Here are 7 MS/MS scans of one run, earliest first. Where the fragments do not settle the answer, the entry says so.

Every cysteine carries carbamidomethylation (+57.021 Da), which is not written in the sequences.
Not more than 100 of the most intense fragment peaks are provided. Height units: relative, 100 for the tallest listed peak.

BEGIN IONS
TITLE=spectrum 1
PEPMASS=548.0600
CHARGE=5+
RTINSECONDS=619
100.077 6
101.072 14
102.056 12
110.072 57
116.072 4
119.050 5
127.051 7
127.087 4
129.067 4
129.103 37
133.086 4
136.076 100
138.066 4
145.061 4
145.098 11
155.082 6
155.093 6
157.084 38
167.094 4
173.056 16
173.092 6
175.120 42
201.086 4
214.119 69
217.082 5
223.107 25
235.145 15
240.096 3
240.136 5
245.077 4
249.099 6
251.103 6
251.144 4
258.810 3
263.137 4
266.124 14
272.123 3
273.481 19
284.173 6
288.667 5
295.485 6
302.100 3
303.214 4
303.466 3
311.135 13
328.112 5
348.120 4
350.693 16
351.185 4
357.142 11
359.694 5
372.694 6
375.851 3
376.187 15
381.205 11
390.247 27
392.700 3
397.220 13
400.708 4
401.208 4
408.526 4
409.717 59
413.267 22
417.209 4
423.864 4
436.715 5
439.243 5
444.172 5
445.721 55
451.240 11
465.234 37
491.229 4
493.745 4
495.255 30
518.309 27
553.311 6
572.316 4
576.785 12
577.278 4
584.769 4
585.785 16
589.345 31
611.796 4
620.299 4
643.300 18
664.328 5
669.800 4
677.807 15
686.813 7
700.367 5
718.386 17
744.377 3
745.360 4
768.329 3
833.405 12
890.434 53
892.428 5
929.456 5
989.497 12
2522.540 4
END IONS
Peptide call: RHQGVMVGMGQKDCYVGDEAQSKR
Match confidence: probable, 90%
Competing matches: none close
Calculated monoisotopic mass: 2735.2690 Da | Mass error: -2.0 ppm | Source protein: Beta-actin-like protein 2 (ACTBL2, Q562R1) | Species: Homo sapiens | Measured neutral mass: 2735.264 Da
Annotation: {"101.07": "Imm-Q", "102.06": "Imm-E", "110.07": "Imm-H", "136.08": "Imm-Y", "145.06": "GD-28 internal", "173.06": "GD internal", "173.09": "EA-28 internal", "175.12": "y1", "201.09": "EA internal", "217.08": "DE-28 internal", "235.15": "YV-28 internal", "240.14": "y6(3+)", "245.08": "DE internal", "251.14": "y4-17(2+)", "263.14": "YV internal", "266.12": "HQ internal", "272.12": "VGD internal", "302.10": "GDE internal", "303.21": "y2", "350.69": "y6-18(2+)", "351.19": "y6-17(2+)", "359.69": "y6(2+)", "390.25": "y3", "417.21": "y7(2+)", "436.72": "y8-18(2+)", "444.17": "DEAQ internal", "445.72": "y8(2+)", "495.26": "y9(2+)", "518.31": "y4", "572.32": "y5-17", "576.79": "y10(2+)", "589.35": "y5", "700.37": "y6-18", "718.39": "y6", "833.41": "y7", "890.43": "y8", "989.50": "y9"}

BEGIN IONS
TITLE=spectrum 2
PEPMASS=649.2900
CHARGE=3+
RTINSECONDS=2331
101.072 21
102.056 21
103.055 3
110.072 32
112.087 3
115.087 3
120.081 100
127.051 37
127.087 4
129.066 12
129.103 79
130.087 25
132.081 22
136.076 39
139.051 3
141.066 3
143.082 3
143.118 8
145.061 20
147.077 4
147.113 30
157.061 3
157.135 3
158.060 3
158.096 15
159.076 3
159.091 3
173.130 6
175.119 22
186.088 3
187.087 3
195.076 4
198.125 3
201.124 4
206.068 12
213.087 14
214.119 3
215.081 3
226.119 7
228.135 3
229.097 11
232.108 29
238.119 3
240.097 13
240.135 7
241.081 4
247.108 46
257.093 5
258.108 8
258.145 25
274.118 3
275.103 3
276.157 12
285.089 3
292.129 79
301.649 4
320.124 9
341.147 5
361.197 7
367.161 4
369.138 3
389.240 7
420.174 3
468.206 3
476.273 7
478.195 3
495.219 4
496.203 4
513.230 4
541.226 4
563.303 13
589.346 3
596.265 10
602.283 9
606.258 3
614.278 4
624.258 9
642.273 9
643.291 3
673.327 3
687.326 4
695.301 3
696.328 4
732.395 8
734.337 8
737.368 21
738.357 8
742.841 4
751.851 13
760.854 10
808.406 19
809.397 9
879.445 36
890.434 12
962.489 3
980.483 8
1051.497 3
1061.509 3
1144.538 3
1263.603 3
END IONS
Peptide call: LDFENEM[Oxidation]ATAASSSSLEK
Match confidence: probable, 90%
Competing matches: none close
Calculated monoisotopic mass: 1944.8623 Da | Mass error: -7.2 ppm | Measured neutral mass: 1944.848 Da
Annotation: {"102.06": "Imm-E", "120.08": "Imm-F", "129.10": "y1-18", "130.09": "y1-17", "147.11": "y1", "201.12": "a2", "258.15": "y2-18", "276.16": "y2", "389.24": "y3", "476.27": "y4", "563.30": "y5", "643.29": "parent-18(3+)", "737.37": "y7", "808.41": "y8", "879.45": "y9", "962.49": "y10-18", "980.48": "y10", "1263.60": "y13-64"}

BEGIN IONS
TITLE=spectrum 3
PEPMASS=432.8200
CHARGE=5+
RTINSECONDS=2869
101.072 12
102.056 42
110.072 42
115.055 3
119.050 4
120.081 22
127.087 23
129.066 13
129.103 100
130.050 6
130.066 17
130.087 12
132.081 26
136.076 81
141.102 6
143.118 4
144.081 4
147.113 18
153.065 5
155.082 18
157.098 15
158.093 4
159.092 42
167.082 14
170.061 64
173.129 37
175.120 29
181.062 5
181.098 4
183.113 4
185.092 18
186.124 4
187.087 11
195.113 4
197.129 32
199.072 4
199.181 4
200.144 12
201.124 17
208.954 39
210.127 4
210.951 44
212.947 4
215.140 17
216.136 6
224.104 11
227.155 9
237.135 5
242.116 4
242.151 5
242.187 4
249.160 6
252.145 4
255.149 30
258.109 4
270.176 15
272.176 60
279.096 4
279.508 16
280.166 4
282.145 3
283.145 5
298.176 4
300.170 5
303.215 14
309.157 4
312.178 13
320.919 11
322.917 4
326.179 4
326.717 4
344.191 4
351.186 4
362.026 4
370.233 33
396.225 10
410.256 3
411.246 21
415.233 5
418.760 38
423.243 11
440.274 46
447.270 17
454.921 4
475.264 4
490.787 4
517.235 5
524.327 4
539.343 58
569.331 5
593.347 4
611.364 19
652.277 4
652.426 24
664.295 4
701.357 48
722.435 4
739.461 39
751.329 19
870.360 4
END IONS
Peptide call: WISKQ[Deamidated]EYDESGPSIVHRK
Match confidence: probable, 90%
Competing matches: WISKQEYDESGPSIVHRK isolated at M+1 (unlikely, 5%)
The 1 Da shift has two readings: isotope or deamidation.
Calculated monoisotopic mass: 2159.0647 Da | Mass error: -0.5 ppm | Measured neutral mass: 2159.064 Da
Annotation for the leading candidate: {"102.06": "Imm-E", "110.07": "Imm-H", "129.10": "y1-18", "130.09": "y1-17", "136.08": "Imm-Y", "147.11": "y1", "159.09": "Imm-W", "224.10": "SGP-18 internal", "242.12": "SGP internal", "270.18": "y4(2+)", "272.18": "a2", "279.51": "y7(3+)", "280.17": "PSI-18 internal", "298.18": "PSI internal", "300.17": "b2", "303.22": "y2", "326.72": "y5(2+)", "370.23": "y6(2+)", "418.76": "y7(2+)", "423.24": "y3-17", "440.27": "y3", "447.27": "y8(2+)", "490.79": "y9(2+)", "517.24": "b8-18(2+)", "539.34": "y4", "652.43": "y5", "722.44": "y6-17", "739.46": "y6"}

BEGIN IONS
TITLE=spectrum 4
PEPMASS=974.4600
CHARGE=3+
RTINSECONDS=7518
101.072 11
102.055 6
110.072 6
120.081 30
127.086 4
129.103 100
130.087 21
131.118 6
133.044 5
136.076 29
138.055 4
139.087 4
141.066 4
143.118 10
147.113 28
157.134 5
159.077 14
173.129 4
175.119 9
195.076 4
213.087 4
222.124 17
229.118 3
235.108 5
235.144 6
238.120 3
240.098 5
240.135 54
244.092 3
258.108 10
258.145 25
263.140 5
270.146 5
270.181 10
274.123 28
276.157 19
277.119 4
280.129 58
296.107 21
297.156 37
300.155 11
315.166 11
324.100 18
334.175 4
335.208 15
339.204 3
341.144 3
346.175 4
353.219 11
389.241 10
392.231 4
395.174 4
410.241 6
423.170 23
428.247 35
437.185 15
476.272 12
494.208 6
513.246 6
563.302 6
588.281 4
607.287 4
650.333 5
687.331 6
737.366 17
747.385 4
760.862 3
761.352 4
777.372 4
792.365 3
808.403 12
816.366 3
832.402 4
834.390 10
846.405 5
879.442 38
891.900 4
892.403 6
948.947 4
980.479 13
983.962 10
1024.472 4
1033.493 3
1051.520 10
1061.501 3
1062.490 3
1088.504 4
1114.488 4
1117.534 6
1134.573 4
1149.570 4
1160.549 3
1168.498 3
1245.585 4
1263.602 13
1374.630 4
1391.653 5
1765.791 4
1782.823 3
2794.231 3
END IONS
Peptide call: KEKLCYVALDFENEMATAASSSSLEK
Match confidence: probable, 90%
Competing matches: none close
Calculated monoisotopic mass: 2920.3834 Da | Mass error: -8.6 ppm | Measured neutral mass: 2920.358 Da
Annotation: {"102.06": "Imm-E", "120.08": "Imm-F", "129.10": "y1-18", "130.09": "y1-17", "133.04": "Imm-C(cam)", "136.08": "Imm-Y", "147.11": "y1", "240.14": "b2-18", "258.15": "b2", "276.16": "y2", "300.16": "ALD internal", "315.17": "ATAA internal", "334.18": "YVA internal", "389.24": "y3", "423.17": "CYV internal", "437.19": "LCY internal", "476.27": "y4", "494.21": "CYVA internal", "563.30": "y5", "650.33": "y6", "737.37": "y7", "808.40": "y8", "879.44": "y9", "980.48": "y10", "1051.52": "y11"}

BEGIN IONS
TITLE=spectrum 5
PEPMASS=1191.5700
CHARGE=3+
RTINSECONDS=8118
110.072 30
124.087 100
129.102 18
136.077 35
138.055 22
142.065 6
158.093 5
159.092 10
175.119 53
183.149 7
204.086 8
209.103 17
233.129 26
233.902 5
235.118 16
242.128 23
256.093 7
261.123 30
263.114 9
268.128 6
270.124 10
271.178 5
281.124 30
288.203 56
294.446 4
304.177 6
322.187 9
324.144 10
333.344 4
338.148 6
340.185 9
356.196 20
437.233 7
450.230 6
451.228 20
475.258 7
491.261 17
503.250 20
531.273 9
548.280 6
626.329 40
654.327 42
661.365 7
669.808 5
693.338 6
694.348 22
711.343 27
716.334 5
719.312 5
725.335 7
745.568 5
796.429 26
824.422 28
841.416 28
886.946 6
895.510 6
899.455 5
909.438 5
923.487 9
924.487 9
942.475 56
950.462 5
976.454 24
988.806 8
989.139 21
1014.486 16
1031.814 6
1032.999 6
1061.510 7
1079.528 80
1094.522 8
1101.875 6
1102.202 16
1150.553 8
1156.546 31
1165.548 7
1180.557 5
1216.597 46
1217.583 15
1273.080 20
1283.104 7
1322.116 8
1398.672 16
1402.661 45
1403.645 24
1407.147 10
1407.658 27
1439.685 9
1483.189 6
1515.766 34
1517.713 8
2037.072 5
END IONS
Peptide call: KYPIEHGIVTN[Deamidated]WDDMEKIWHHTFYNELR
Match confidence: possible, 60%
Competing matches: KYPIEHGIVTNWDDMEKIWHHTFYNELR isolated at M+1 (unlikely, 30%)
The 1 Da shift has two readings: isotope or deamidation.
Measured neutral mass: 3571.688 Da
Annotation for the leading candidate: {"110.07": "Imm-H", "136.08": "Imm-Y", "158.09": "y1-17", "159.09": "Imm-W", "175.12": "y1", "271.18": "y2-17", "288.20": "y2", "340.19": "PIE internal", "437.23": "IWH internal", "503.25": "YPIE internal", "694.35": "y5", "841.42": "y6", "886.95": "y13(2+)", "942.48": "y7", "1061.51": "y8-18", "1079.53": "y8", "1094.52": "y26(3+)", "1216.60": "y9", "1402.66": "y10", "1515.77": "y11"}

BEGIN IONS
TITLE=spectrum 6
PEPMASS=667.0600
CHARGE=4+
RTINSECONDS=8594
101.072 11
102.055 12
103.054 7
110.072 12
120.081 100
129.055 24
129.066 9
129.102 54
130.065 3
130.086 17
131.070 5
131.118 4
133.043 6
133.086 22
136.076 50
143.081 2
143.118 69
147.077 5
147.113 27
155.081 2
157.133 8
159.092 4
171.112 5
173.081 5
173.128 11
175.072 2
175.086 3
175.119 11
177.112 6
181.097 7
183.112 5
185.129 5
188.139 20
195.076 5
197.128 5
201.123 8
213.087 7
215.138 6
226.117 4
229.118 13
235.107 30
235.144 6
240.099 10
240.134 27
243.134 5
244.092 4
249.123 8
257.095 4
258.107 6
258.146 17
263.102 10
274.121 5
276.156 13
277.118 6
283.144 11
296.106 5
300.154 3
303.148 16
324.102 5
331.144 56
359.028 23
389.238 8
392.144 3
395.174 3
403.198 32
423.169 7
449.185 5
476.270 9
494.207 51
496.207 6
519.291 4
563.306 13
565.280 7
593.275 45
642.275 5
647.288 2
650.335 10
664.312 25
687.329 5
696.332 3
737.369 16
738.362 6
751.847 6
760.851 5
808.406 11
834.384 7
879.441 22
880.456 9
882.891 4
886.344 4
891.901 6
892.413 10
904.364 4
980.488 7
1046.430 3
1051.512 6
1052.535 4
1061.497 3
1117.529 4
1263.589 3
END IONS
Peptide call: KLCYVALDFEN[Deamidated]EMATAASSSSLEK
Match confidence: likely, 80%
Competing matches: KLCYVALDFENEMATAASSSSLEK isolated at M+1 (unlikely, 10%)
The 1 Da shift has two readings: isotope or deamidation.
Measured neutral mass: 2664.211 Da
Annotation for the leading candidate: {"102.06": "Imm-E", "120.08": "Imm-F", "129.10": "y1-18", "130.09": "y1-17", "133.04": "Imm-C(cam)", "136.08": "Imm-Y", "147.11": "y1", "258.15": "y2-18", "276.16": "y2", "283.14": "b4(2+)", "300.15": "ALD internal", "389.24": "y3", "392.14": "DFE internal", "423.17": "CYV internal", "476.27": "y4", "494.21": "CYVA internal", "563.31": "y5", "565.28": "b4", "650.34": "y6", "737.37": "y7", "808.41": "y8", "834.38": "b14-18(2+)", "879.44": "y9", "980.49": "y10", "1051.51": "y11"}

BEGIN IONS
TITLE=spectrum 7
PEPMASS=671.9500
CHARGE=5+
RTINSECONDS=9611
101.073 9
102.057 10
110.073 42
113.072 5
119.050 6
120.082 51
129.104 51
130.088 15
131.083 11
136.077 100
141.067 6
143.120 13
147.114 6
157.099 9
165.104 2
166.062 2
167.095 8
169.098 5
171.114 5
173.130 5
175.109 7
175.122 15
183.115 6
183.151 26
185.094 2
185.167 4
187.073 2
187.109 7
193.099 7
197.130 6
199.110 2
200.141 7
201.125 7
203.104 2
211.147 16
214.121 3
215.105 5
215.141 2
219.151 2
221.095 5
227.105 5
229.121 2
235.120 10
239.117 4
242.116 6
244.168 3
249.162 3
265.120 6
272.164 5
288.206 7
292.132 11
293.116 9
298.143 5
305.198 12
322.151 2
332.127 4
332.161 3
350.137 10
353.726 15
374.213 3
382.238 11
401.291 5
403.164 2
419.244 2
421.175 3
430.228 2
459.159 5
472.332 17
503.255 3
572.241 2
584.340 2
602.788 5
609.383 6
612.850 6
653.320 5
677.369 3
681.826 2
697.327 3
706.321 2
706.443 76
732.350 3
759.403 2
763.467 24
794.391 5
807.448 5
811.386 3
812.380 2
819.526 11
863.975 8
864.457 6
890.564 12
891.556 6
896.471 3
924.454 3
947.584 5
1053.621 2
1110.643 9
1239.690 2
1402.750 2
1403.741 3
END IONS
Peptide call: RTTGIVM[Oxidation]DSGDGVTHTVPIYEGYALPHAILR
Match confidence: probable, 90%
Competing matches: none close
Calculated monoisotopic mass: 3354.7031 Da | Mass error: +3.1 ppm | Measured neutral mass: 3354.714 Da
Annotation: {"102.06": "Imm-E", "110.07": "Imm-H", "136.08": "Imm-Y", "175.12": "y1", "272.16": "TGI internal", "288.21": "y2", "292.13": "GYA internal", "305.20": "y5(2+)", "332.13": "YEG-18 internal", "350.14": "YEG internal", "353.73": "y6(2+)", "374.21": "PIY internal", "401.29": "y3", "419.24": "ALPH internal", "421.18": "EGYA internal", "472.33": "y4", "503.26": "PIYE internal", "609.38": "y5", "653.32": "b13(2+)", "706.44": "y6", "819.53": "y7", "890.56": "y8", "1053.62": "y9", "1110.64": "y10", "1239.69": "y11", "1402.75": "y12"}

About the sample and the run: Organism of origin: Homo sapiens. Dissociation method: HCD.